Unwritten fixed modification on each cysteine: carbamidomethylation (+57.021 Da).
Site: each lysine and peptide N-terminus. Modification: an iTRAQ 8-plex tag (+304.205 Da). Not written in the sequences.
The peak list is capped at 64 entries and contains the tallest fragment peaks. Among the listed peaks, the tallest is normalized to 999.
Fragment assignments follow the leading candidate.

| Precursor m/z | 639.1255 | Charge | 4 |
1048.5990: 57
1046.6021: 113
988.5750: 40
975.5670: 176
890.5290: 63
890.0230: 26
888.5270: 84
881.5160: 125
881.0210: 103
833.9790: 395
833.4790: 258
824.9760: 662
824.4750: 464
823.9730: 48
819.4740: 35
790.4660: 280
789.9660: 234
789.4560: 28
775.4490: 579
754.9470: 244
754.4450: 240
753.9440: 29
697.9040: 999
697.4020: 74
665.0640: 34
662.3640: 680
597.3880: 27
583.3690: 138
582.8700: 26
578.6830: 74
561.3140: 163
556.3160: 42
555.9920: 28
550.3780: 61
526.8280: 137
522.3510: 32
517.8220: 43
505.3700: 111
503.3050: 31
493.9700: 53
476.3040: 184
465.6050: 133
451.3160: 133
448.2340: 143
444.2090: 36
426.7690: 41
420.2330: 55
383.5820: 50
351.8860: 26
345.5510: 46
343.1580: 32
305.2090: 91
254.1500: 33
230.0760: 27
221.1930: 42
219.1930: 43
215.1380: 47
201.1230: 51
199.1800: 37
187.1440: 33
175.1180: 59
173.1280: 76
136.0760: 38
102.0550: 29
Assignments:
m/z 173.13: internal VT-CO
m/z 175.12: y1
m/z 187.14: internal TI-CO
m/z 201.12: internal VT
m/z 215.14: internal TI
m/z 230.08: internal ND
m/z 305.21: cleaved tag
m/z 343.16: internal IND
m/z 420.23: b1
m/z 426.77: b2++
m/z 444.21: internal TIND
m/z 448.23: y3
m/z 476.30: b3++
m/z 517.82: b4-H2O++
m/z 526.83: b4++
m/z 561.31: y4
m/z 583.37: b5++
m/z 662.36: y5
m/z 697.90: b7++
m/z 754.45: b8++
m/z 754.95: b8++ 13C
m/z 775.45: y6
m/z 789.97: b9++
m/z 790.47: b9++ 13C
m/z 824.48: b10-H2O++
m/z 824.98: b10-NH3++
m/z 833.48: b10++
m/z 833.98: b10++ 13C
m/z 881.02: b11-H2O++
m/z 881.52: b11-NH3++
m/z 888.53: y7
m/z 890.02: b11++
m/z 975.57: y8
m/z 988.58: b13-NH3++
m/z 1046.60: y9
Best candidate: DKVTINDIASIITLCLR
Probability correct: 0.99
Next best: none in contention
Modified residues: only the fixed ones | Elemental formula: C98[13C]14H197N29[15N]2O33S | Error: -3.6 ppm | Bond coverage: 14 of 16 | Source protein: Mg-protoporphyrin IX chelatase (chlI, A0A6B9XTZ5) | Organism: Phaeodactylum tricornutum

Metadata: Organism of origin: Phaeodactylum tricornutum. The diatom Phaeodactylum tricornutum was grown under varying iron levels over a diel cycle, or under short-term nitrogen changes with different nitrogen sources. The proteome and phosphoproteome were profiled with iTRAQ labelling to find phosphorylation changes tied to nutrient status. Conditions of this sample: material: cells. Digestion enzyme: trypsin. The spectra were recorded on LTQ Orbitrap Velos.